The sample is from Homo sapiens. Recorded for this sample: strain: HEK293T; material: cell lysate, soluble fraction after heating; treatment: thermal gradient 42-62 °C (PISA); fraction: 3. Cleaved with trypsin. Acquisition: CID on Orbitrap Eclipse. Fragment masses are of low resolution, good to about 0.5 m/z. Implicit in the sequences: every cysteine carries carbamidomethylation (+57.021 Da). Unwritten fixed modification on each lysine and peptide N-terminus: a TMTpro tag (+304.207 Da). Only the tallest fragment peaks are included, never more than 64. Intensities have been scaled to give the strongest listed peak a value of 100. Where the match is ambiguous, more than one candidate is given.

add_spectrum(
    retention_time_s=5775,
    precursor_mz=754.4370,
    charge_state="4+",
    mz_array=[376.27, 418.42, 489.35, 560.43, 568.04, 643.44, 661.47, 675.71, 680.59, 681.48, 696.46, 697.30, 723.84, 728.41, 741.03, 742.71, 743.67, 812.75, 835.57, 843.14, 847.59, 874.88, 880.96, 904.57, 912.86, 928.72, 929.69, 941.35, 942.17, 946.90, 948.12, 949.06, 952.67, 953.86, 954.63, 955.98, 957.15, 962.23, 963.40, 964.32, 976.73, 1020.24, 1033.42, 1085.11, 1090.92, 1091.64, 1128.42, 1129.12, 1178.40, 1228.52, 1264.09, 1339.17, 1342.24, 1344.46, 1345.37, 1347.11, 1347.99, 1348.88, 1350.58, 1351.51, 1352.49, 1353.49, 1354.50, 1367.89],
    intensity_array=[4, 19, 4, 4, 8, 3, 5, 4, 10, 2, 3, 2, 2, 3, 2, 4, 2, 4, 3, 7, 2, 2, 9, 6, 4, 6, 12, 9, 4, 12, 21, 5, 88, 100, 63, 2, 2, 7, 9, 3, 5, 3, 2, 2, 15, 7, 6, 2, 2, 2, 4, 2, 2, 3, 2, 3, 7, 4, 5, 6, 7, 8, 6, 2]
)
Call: AIATVSENTKQEAIDEVKR
Probability: 0.99
Other possibilities: n/a
Error: -1.3 ppm
Matched intensity: 19%
Species: Homo sapiens
Measured neutral mass: 3013.719 Da
Stretches of unproven order: T9-K10, Q11-E12, A13-D15, E16-R19
Marked peaks:
  418.42 y4 2+
  1090.92 b15 2+
  680.59 y12 3+
  963.40 y11 2+
  941.35 b12 2+
  880.96 y18 3+
  1128.42 y14 2+
  661.47 b4
  560.43 b3
  489.35 b2
  376.27 b1
  1020.24 y12 2+
  643.44 b4-H2O
  835.57 y4
  696.46 y9 2+
  847.59 b6